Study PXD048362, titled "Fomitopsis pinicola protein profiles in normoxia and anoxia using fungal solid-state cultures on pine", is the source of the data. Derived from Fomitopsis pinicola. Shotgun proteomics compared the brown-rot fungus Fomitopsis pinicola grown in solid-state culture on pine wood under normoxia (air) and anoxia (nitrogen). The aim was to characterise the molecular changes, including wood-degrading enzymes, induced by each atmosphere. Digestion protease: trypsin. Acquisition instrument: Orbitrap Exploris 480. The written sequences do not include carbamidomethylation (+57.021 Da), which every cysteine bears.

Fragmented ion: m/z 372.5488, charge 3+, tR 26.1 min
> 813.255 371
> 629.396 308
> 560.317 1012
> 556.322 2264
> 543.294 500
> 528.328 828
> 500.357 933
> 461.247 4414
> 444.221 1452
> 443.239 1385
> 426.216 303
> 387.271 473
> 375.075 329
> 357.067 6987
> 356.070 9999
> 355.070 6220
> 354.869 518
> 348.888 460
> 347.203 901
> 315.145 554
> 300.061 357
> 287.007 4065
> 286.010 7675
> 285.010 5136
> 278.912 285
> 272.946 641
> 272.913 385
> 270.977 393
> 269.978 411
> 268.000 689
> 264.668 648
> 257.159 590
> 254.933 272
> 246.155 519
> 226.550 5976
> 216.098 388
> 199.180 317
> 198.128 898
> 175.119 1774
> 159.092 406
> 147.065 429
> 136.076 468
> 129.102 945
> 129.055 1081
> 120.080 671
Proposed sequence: KGAWLVNTAR (fair, 75%); alternatively KGAWIVNTAR (speculative, 25%)
Measured neutral mass: 1114.625 Da
Peaks accounted for (best match):
120.08,b3-H2O++
159.09,imm(W)
175.12,y1+
246.16,y2+
257.16,b3+
315.15,internal-GAW
347.20,y3+
426.22,b4-NH3+
443.24,b4+
444.22,y4-NH3+
461.25,y4+
528.33,a5+
543.29,y5-NH3+
556.32,b5+
560.32,y5+